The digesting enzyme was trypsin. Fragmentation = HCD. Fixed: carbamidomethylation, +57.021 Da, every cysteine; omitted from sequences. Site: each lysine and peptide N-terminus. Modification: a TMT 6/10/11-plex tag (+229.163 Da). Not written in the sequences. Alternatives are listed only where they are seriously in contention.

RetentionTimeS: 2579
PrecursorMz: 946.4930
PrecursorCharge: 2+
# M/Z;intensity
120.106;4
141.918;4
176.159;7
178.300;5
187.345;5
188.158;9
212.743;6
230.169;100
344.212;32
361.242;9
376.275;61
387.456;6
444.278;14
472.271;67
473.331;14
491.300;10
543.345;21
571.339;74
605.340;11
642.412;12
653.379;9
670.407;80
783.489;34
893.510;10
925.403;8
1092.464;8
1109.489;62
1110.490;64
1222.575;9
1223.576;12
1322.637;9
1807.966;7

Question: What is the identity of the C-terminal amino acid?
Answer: It is lysine (K).

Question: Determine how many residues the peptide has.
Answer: The peptide has 12 residues.

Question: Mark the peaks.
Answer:
whole tag	230.169
b(1)+	344.212
y(1)+	376.275
a(2)+	444.278
b(2)+	472.271
y(2)+	491.300
a(3)+	543.345
b(3)+	571.339
y(3)+	605.340
a(4)+	642.412
b(4)-NH3+	653.379
b(4)+	670.407
b(5)+	783.489
y(5)+	925.403
y(7)-NH3+	1092.464
y(7)+	1109.489
y(7)+ M+1	1110.490
y(8)+	1222.575
y(8)+ M+1	1223.576

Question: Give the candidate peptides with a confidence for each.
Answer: NQVVIPSCCNDK (confident)

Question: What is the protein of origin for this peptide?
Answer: ADP-ribosylation factor-binding protein GGA2 (Gga2, Q6P5E6, Mus musculus), residues 376 to 387.

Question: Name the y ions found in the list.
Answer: y1, y2, y3, y5, y7 and y8.

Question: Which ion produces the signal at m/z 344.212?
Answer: m/z 344.212 = b(1)+; the first residue (N), charge 1+.

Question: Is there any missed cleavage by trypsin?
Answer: It has none.